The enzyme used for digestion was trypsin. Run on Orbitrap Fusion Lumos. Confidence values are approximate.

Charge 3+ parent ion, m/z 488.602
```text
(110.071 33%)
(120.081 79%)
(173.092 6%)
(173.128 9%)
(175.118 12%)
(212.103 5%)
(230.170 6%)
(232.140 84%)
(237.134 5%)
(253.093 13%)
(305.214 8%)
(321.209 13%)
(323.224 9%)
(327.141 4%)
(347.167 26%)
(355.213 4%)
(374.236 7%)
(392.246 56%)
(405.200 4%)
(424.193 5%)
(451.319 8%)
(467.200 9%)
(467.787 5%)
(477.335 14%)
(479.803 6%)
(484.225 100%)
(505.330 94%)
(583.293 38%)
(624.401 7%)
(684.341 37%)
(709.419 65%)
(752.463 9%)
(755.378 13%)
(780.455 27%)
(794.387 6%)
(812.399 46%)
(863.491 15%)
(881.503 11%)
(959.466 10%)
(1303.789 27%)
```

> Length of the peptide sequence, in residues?
11 amino acid residues.

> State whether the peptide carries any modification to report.
Affirmative: a TMTpro tag on the N-terminus.

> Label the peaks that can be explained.
175.118: y1 +R | 232.140: y2 +G | 347.167: y3 +D | 484.225: y4 +H | 583.293: y5 +V | 684.341: y6 +T | 755.378: y7 +A | 812.399: y8 +G | 959.466: y9 +F | 392.246: b1 +[TMTpro]-S | 505.330: b2 +L | 709.419: b4 +FG | 780.455: b5 +A | 881.503: b6 +T | 467.200: y4-17 | 794.387: y8-18 | 863.491: b6-18 | 477.335: a2 | 624.401: a3 | 752.463: a5 | 173.092: int AT | 237.134: int VH | 253.093: int HD | 110.071: Imm-H | 120.081: Imm-F | 305.214: cleaved tag

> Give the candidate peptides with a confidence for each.
1) [TMTpro]-SLFGATVHDGR - 99%

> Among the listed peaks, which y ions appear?
y1, y2, y3, y4, y5, y6, y7, y8 and y9.

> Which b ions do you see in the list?
b1, b2, b4, b5 and b6.

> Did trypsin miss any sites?
No.